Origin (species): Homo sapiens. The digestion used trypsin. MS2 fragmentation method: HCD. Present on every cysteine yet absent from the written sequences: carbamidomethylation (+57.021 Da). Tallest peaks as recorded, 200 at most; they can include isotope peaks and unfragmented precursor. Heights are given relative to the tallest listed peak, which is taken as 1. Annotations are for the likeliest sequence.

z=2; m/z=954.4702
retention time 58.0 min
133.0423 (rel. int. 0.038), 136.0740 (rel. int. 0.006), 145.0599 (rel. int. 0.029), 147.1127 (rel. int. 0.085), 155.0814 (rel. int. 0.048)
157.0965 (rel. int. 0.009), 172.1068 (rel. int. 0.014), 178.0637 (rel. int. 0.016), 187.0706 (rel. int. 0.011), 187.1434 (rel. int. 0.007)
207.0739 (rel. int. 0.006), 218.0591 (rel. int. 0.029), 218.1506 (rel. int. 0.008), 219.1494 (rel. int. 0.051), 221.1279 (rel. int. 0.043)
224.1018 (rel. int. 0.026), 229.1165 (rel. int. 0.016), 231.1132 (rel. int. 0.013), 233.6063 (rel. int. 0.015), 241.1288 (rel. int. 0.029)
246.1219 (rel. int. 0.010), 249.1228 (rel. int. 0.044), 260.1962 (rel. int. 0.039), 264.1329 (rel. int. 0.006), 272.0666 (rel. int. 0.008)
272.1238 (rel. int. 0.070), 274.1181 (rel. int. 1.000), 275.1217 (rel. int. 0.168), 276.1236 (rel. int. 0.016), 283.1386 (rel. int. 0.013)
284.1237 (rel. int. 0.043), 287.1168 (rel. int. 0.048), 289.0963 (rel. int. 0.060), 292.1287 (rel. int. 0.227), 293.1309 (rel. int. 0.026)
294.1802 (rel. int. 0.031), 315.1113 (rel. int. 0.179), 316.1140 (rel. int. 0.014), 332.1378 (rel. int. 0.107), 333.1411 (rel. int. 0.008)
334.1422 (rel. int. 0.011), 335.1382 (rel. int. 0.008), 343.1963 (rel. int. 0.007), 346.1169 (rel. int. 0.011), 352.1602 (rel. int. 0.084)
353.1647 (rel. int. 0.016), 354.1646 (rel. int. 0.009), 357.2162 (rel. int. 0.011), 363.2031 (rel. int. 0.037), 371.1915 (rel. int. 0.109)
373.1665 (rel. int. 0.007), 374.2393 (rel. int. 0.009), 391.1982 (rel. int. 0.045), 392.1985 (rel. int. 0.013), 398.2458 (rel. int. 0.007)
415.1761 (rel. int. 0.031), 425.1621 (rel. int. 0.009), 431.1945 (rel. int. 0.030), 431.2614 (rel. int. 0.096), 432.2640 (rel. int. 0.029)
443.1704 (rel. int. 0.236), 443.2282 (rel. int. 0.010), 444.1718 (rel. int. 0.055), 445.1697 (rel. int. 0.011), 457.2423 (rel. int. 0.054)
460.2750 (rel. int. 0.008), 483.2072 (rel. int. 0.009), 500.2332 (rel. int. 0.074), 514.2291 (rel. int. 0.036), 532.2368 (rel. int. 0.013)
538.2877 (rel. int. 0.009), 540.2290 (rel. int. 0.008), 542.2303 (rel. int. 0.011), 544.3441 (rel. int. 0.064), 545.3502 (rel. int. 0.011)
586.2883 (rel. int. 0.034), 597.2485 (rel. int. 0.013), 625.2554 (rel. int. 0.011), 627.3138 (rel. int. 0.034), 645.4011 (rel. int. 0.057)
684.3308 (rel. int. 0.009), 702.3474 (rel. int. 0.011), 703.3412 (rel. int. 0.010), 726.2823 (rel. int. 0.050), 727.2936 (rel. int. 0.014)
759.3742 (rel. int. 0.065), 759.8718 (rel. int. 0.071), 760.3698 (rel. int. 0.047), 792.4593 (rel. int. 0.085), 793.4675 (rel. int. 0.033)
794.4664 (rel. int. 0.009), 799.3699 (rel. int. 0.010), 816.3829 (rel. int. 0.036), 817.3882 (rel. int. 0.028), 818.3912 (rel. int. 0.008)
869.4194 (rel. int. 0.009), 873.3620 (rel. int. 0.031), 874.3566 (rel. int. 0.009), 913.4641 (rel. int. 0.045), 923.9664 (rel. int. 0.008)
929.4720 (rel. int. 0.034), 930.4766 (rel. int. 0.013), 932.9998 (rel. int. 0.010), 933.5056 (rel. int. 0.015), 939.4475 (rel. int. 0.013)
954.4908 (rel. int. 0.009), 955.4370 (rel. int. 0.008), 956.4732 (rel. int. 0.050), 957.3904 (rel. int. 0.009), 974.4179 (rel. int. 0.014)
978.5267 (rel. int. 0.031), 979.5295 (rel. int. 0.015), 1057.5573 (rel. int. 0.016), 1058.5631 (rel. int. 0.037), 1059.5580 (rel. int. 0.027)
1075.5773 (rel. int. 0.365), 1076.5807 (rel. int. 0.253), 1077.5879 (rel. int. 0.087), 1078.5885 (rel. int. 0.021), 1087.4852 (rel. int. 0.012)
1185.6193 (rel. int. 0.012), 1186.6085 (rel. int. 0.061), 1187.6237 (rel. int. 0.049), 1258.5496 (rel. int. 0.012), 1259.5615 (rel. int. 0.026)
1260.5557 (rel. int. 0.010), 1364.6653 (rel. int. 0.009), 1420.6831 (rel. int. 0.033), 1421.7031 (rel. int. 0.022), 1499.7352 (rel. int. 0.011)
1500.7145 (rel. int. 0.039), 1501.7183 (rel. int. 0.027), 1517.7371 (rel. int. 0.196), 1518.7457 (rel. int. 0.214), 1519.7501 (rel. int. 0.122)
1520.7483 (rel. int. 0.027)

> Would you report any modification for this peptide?
Yes, carbamylation on the N-terminus.

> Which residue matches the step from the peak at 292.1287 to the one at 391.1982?
The spacing comes out at 99.0695. That corresponds to valine (V), residue mass 99.0684.

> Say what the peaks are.
147.1127: y1
260.1962: y2
374.2393: y3
431.2614: y4
544.3441: y5
792.4593: y7
978.5267: y9
1075.5773: y10
538.2877: y10^2
1420.6831: y13
1517.7371: y14
759.3742: y14^2
145.0599: b1
292.1287: b2
391.1982: b3
357.2162: y3-NH3
1057.5573: y10-H2O
1185.6193: y11-H2O
1186.6085: y11-NH3
1499.7352: y14-H2O
1500.7145: y14-NH3
274.1181: b2-H2O
264.1329: a2
363.2031: a3
155.0814: int. PG
187.0706: int. GE
218.0591: int. GC
221.1279: int. FT-CO
231.1132: int. FT-H2O
249.1228: int. FT
283.1386: int. QPG
284.1237: int. PGE
289.0963: int. CQ
315.1113: int. PGC
334.1422: int. GEF
346.1169: int. GCQ
431.1945: int. PGEF
443.1704: int. PGCQ
532.2368: int. PGEFT
597.2485: int. PGCQPG
133.0423: imm(C(cam))
275.1217: b2-H2O 13C
276.1236: b2-H2O 13C2
293.1309: b2 13C
316.1140: int. PGC 13C
392.1985: b3 13C
432.2640: y4 13C
444.1718: int. PGCQ 13C
545.3502: y5 13C
759.8718: y14^2 13C
760.3698: y14^2 13C2
793.4675: y7 13C
794.4664: y7 13C2
979.5295: y9 13C
1076.5807: y10 13C
1077.5879: y10 13C2
1078.5885: y10 13C3
1501.7183: y14-NH3 13C
1518.7457: y14 13C
1519.7501: y14 13C2
1520.7483: y14 13C3

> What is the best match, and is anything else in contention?
- [Carbamyl]-TFVPGCQPGEFTLGNIK, probability 99%